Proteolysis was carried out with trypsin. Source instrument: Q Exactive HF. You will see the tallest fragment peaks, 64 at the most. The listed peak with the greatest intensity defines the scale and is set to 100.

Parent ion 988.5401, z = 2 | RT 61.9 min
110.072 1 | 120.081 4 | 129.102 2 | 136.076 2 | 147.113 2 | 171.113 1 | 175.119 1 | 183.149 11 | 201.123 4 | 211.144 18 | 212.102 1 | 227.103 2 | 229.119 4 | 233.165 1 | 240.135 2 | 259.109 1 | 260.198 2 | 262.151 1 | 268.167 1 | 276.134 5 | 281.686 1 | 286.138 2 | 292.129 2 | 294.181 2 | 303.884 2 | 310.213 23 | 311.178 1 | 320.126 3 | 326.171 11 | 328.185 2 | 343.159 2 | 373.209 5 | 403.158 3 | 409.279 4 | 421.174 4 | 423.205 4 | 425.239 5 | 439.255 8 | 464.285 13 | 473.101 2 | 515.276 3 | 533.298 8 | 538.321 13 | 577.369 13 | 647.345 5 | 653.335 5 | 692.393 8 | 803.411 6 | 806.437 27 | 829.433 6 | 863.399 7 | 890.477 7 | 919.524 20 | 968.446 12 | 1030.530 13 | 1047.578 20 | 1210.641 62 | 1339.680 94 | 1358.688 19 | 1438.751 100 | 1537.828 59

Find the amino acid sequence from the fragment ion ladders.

Given a precursor m/z of 988.5401 and a charge of 2+, the neutral mass equals 1975.066 Da.

y ions: C-terminus first, starting mass water plus a proton (19.018):
y1 147.113: +128.095 = K
y2 260.198: +113.085 = L/I
y4 464.285: +204.087 = a gap (could be F + G, in either order)
y5 577.369: +113.084 = L/I
y6 692.393: +115.024 = D
y7 806.437: +114.044 = N
y8 919.524: +113.087 = L/I
y9 1047.578: +128.054 = Q
y10 1210.641: +163.063 = Y
y11 1339.680: +129.039 = E
y12 1438.751: +99.071 = V
y13 1537.828: +99.077 = V
Gap from the last y ion to MH+: 438.24 = a stretch of undetermined residues

In the b series, reading runs from the N-terminus and begins at a proton (1.007):
b2 229.119: +228.112 = a gap (could be D + L/I, or E + V, or M + P, in either order)
b3 326.171: +97.052 = P
b4 439.255: +113.084 = L/I
b5 538.321: +99.066 = V

The steps fix [228.112 Da]PLVVEYQLNDL[204.087 Da]LK, where a mass stands for residues that they leave open. Mass does not tell L from I, so L stands for either.

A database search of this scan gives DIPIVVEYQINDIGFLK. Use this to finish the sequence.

DI weighs 228.111, for the gap of 228.112.
GF weighs 204.090, for the gap of 204.087.
Peptide mass: 1975.067 Da (calculated).

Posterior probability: 99%
Ion assignments: imm. F 120.081, y1-H2O 129.102, imm. Y 136.076, y1 147.113, internal IG 171.113, internal IP-CO 183.149, a2 201.123, internal IP 211.144, b2 229.119, y2 260.198, internal DIG 286.138, internal YQ 292.129, internal PIV 310.213, b3 326.171, internal VVE 328.185, internal IND 343.159, internal PIVV 409.279, b4 439.255, y4 464.285, b5 538.321, y5 577.369, y6 692.393, y7 806.437, y8 919.524, y9 1047.578, y10 1210.641, y11 1339.680, y12 1438.751, y13 1537.828